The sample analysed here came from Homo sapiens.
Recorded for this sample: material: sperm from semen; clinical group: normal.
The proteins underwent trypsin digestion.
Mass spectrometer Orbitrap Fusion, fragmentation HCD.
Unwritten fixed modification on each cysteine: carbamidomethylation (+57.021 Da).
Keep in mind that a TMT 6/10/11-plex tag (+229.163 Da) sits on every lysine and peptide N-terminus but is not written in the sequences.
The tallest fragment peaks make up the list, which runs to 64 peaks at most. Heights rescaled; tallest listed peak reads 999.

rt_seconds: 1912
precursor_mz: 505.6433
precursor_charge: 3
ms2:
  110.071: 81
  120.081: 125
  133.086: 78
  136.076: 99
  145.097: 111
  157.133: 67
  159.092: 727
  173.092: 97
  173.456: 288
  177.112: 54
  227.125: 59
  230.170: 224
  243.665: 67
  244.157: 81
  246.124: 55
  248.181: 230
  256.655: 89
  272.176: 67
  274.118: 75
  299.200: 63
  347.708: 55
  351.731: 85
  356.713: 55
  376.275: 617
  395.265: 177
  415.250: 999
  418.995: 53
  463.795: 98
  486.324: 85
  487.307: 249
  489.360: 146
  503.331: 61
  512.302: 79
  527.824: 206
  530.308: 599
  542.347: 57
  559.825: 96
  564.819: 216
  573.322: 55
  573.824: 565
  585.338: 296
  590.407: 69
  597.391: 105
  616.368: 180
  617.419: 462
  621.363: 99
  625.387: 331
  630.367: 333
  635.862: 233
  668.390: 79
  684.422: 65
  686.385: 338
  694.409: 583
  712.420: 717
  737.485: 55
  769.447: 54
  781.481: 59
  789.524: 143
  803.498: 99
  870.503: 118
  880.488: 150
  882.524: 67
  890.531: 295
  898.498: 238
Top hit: ANPLSWIQK - 0.99
Elemental formula: C65[13C]8H117N15[15N]2O17
Matched intensity: 51%
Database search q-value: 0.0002
Stretches of unproven order: A1-N2, I7-Q8
Peak assignments: 159.092 = immonium W, 230.170 = whole tag, 244.157 = y2-NH3++, 246.124 = int. SW-CO, 274.118 = int. SW, 376.275 = y1, 415.250 = b2, 486.324 = y2-H2O, 487.307 = y2-NH3, 512.302 = b3, 597.391 = a4, 617.419 = y3, 625.387 = b4, 684.422 = a5, 694.409 = b5-H2O, 712.420 = b5, 803.498 = y4, 870.503 = a6, 880.488 = b6-H2O, 890.531 = y5, 898.498 = b6